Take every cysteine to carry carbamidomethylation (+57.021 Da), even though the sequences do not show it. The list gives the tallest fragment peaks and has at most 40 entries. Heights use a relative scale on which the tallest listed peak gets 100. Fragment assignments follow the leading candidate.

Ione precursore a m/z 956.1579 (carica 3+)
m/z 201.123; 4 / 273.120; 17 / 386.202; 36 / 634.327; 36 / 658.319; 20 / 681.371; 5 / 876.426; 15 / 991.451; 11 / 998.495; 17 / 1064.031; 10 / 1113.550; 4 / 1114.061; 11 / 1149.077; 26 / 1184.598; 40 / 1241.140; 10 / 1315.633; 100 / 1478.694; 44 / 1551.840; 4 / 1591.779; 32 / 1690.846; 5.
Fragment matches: b2 = 201.123 | int. SGQ = 273.120 | b4 = 386.202 | y6 = 634.327 | y12²⁺ = 658.319 | int. PAHVIY = 681.371 | y8 = 876.426 | y9 = 991.451 | y18²⁺ = 998.495 | y19²⁺ = 1064.031 | y20²⁺ = 1113.550 | y20²⁺ 13C = 1114.061 | y21²⁺ = 1149.077 | y22²⁺ = 1184.598 | y23²⁺ = 1241.140 | y12 = 1315.633 | y13 = 1478.694 | b15 = 1551.840 | y14 = 1591.779 | y15 = 1690.846
Interpretation: LSGQLAAVMPAHVIYPQVDNQPAGFSR
Certainty: 0.99
Modifications: none; Explained intensity: 100%; Cleavages seen: 14 of 26; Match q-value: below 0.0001; Precursor neutral mass: 2865.452 Da

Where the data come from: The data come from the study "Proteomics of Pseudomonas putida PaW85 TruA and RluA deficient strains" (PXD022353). The analysed material came from Pseudomonas putida KT2440. Conditions of this sample: strain: PaW85 (KT2440 isogenic); material: whole cells; genotype: wild type; medium: M9 glucose + casamino acids; time: mid-log phase. Enzymatic digestion was performed using trypsin. These spectra were measured on LTQ Orbitrap XL.